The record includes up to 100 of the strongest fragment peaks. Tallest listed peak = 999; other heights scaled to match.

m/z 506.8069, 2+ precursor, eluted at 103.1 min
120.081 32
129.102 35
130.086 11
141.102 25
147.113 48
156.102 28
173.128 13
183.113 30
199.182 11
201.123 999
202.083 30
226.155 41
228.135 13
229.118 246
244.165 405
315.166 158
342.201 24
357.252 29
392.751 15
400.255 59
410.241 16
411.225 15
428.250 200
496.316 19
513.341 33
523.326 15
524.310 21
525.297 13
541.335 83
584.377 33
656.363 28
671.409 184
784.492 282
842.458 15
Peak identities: 201.123 a2, 244.165 y2, 784.492 y7, 229.118 b2, 428.250 internal-ILSN, 671.409 y6, 315.166 internal-LSN, 147.113 y1, 226.155 y2-H2O, 129.102 y1-H2O, 584.377 y5, 202.083 internal-SN, 357.252 y3, 656.363 b6, 342.201 b3, 392.751 y7^2, 411.225 b4-H2O, 228.135 internal-NL, 130.086 y1-NH3
Call: DILSNLIPK
Match confidence: confident
Mods: none
Chemical formula: C46H81N11O14
Theoretical neutral mass: 1011.5964 Da
Mass error: +2.8 ppm
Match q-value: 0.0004
Residues the ladder does not order: D1-I2, N5-L6

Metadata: Species of origin: Rattus norvegicus. Experimental condition: strain: BXH6 recombinant inbred; material: liver; genotype: Tuft1 nonsense mutant. Protein digestion was performed with trypsin. Instrument and fragmentation method: Orbitrap Exploris 480, HCD.